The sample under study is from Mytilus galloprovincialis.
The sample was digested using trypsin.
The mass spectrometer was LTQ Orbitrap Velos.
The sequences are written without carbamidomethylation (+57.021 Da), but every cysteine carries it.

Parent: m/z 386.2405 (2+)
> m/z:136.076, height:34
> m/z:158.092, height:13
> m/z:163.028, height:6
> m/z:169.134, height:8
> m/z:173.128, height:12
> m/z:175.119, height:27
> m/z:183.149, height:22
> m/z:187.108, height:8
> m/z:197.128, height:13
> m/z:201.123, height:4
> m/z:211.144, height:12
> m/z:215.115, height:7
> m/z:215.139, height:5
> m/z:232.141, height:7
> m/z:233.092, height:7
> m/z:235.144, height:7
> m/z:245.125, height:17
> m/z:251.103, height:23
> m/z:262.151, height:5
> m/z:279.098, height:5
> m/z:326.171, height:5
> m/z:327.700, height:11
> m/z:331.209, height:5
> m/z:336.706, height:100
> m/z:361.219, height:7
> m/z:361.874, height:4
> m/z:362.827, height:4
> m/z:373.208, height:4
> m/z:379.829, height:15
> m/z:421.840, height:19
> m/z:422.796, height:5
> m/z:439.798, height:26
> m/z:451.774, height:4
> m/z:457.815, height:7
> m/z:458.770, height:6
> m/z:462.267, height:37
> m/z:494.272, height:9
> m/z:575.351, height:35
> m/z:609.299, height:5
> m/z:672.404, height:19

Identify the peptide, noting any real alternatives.
1) VPLTVSR, 99%

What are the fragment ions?
y1-NH3	158.092
a2	169.134
int TV-CO	173.128
y1	175.119
int PL-CO	183.149
int VS	187.108
b2	197.128
int TV	201.123
int PL	211.144
int LT	215.139
y2-NH3	245.125
y2	262.151
y6-H2O^2	327.700
y6^2	336.706
y3	361.219
y4	462.267
y5	575.351
y6	672.404

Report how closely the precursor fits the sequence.
Error in ppm: +1.8 (calculated m/z 386.2398).